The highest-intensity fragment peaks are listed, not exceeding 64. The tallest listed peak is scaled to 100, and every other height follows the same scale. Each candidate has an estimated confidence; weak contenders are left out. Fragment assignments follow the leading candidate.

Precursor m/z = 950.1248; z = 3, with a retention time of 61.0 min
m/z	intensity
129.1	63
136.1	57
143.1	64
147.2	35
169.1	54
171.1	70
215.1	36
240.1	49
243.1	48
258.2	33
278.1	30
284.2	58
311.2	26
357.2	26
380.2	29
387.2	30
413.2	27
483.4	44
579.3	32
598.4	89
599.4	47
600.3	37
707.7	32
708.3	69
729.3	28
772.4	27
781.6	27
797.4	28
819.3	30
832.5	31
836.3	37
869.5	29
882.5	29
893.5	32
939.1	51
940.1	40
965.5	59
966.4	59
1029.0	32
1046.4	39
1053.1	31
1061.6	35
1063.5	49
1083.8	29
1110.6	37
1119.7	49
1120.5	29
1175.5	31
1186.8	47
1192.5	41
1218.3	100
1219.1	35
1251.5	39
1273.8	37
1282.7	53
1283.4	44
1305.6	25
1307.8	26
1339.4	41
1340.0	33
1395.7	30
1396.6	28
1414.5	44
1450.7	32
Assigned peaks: y1-H2O (129.1); a2 (143.1); y1 (147.2); b2 (171.1); b3 (284.2); y3-H2O (357.2); b4 (413.2); y5 (579.3); y6 (708.3); b14++ (772.4); y7 (836.3); b16++ or y23+++ (893.5); y18++ (1053.1); y9 (1063.5); y19++ (1110.6); y20++ or y10-NH3 (1175.5); y10 (1192.5); y22++ (1283.4); y11 (1305.6); y23++ (1340.0)
Peptide call: AVIESEN[+0.9840]SAERDQLLENLQEGM[+15.9949]EVK, 80%; else AVIESENSAERDQ[+0.9840]LLENLQEGM[+15.9949]EVK, 10%; else AVIESENSAERDQLLENLQEGM[+15.9949]EVK as its M+1 isotope, 5%

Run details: Proteolysis was carried out with trypsin. Fragment spectra were generated by HCD and measured on Orbitrap Fusion. Fragment masses are of low resolution, good to about 0.5 m/z.